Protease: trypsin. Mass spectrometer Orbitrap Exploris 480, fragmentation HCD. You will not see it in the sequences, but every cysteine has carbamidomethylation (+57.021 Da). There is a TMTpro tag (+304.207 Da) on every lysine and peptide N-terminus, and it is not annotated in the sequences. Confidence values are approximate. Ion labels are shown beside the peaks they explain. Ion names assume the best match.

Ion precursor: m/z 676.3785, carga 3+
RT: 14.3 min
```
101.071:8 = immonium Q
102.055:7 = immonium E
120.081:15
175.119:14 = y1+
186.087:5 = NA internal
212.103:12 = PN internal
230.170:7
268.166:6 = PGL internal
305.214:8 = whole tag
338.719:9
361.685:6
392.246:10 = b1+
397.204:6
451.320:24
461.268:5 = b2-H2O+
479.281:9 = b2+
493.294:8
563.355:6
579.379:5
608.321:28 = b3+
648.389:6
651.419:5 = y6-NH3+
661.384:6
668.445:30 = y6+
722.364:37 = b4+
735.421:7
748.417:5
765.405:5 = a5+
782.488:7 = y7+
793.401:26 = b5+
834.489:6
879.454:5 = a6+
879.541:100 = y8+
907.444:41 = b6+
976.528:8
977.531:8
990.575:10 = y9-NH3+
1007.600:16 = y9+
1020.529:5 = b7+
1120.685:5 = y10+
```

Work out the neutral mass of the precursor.
2026.114 Da [(m/z − 1.00728) × 3].

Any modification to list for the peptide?
Negative.

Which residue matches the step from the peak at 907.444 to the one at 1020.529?
Taking the difference yields 113.085, in agreement with leucine or isoleucine (L/I), residue mass 113.084.

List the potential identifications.
SSENANIQPNPGLILR
Posterior probability: 99%

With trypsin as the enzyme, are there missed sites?
No missed sites.

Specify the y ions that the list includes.
y1, y6, y7, y8, y9 and y10.